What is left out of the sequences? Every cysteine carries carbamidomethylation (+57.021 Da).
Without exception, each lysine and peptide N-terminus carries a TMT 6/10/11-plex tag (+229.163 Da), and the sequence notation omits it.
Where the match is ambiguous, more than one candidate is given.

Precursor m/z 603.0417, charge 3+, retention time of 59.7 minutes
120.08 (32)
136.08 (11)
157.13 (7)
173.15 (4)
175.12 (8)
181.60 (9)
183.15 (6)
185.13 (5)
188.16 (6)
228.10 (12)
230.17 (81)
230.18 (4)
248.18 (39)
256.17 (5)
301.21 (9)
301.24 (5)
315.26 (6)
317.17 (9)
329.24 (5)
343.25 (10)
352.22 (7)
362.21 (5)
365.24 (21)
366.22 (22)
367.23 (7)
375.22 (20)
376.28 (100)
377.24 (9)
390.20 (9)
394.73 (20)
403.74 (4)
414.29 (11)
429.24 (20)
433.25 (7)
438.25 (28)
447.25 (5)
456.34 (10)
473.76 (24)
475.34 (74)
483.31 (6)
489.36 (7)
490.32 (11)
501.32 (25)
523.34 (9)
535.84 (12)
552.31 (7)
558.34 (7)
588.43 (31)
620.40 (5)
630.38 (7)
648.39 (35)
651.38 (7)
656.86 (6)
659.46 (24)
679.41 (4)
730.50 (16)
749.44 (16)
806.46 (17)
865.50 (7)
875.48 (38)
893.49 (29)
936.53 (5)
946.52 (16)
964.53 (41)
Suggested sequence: ALSFTGSALAALVK
How sure: high
Mods: only the fixed ones
Theoretical neutral mass: 1806.1021 Da
Protein match: E3 ubiquitin-protein ligase HERC2 (Herc2, A0A0G2JUC9)
Location: 3807-3820
Organism: Rattus norvegicus
Order not fixed by the main ion series: none
Fragment assignments:
y1+	376.28
tag ion	230.17
y2+	475.34
b8+	964.53
b7-H2O+	875.48
b4+	648.39
immonium F	120.08
y3+	588.43
b7+	893.49
b3+	501.32
y4+	659.46
b6+	806.46
b5+	749.44
b8-H2O+	946.52
y5+	730.50
b2+	414.29
b1+	301.21
b4-H2O+	630.38
a7+	865.50
AL-CO internal	157.13
b3-H2O+	483.31
AL internal	185.13
a4+	620.40
ALA internal	256.17
a8+	936.53

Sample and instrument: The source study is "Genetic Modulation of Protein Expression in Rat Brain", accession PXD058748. Taxonomy: Rattus norvegicus. Recorded for this sample: material: whole brain. enzyme=trypsin. Spectra were acquired by HCD fragmentation; the instrument was Orbitrap Fusion.